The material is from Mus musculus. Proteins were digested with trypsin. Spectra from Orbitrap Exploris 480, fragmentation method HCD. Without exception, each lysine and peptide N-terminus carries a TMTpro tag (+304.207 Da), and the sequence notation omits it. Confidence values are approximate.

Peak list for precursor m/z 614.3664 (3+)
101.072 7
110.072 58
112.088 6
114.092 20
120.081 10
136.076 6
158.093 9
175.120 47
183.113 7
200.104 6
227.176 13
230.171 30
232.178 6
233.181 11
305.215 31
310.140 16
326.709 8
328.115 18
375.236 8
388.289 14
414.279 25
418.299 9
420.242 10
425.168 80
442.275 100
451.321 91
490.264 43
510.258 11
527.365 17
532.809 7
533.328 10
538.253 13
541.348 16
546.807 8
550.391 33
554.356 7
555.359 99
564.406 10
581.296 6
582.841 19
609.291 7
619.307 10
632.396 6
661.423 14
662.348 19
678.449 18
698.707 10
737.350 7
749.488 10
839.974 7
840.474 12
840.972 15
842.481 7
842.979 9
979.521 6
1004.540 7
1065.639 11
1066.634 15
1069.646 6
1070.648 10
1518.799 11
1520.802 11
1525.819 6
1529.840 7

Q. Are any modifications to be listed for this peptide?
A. No.

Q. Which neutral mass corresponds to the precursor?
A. That works out to 1840.077 Da: (m/z − 1.00728) × 3.

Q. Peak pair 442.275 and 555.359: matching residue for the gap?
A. Observed difference: 113.084. Matching residue: leucine or isoleucine (L/I). Residue mass: 113.084.

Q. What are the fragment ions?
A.
  451.321 y1 +K
  550.391 y2 +V
  678.449 y3 +Q
  749.488 y4 +A
  442.275 b1 +H
  555.359 b2 +L
  326.709 b3^2+ +P
  375.236 b4^2+ +P
  979.521 b6 +DD
  490.264 b6^2+
  546.807 b7^2+ +L
  661.423 y3-17
  414.279 a1
  527.365 a2
  200.104 int. AQ
  310.140 int. PPD
  328.115 int. PDD
  425.168 int. PPDD
  538.253 int. PPDDL
  609.291 int. PPDDLA
  101.072 Q immonium
  110.072 H immonium
  305.215 intact tag

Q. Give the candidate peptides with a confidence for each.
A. HLPPDDLAQVK (99%)

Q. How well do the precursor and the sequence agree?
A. The deviation from the calculated m/z of 614.3641 is +3.8 ppm.

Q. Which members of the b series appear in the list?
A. b1, b2, b3, b4, b6 and b7.

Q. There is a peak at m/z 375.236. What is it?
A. That's b4^2+ at m/z 375.236, in other words the first 4 residues (HLPP), charge 2+.